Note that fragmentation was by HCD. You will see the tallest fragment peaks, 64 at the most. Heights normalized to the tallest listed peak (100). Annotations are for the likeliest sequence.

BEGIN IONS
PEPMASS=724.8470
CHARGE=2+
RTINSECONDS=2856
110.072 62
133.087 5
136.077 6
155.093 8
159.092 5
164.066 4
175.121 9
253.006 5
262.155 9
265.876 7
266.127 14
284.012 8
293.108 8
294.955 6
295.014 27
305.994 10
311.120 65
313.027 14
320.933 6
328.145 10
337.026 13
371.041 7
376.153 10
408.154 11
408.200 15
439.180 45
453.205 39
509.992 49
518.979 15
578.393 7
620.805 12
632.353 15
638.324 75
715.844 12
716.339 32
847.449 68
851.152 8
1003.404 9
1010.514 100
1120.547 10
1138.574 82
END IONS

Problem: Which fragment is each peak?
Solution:
175.121: y1
262.155: y2
632.353: y5
847.449: y7
1010.514: y8
1138.574: y9
638.324: y10(2+)
311.120: b2
439.180: b3
293.108: b2-H2O
715.844: precursor-H2O(2+)
716.339: precursor-NH3(2+)
266.127: int HQ
110.072: immonium H
136.077: immonium Y
159.092: immonium W

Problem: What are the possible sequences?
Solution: (ac)-MHQYSQWLASR
Probability correct: 99%

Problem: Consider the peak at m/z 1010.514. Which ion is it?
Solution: m/z 1010.514 is identified as y8, representing the last 8 residues (YSQWLASR), charge 1+.

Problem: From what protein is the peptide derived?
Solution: Growth arrest-specific protein 2 (GAS2, O43903), residues 18 to 28.

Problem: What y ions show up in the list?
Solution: y1, y2, y5, y7, y8, y9 and y10.

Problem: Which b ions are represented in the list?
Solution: b2 and b3.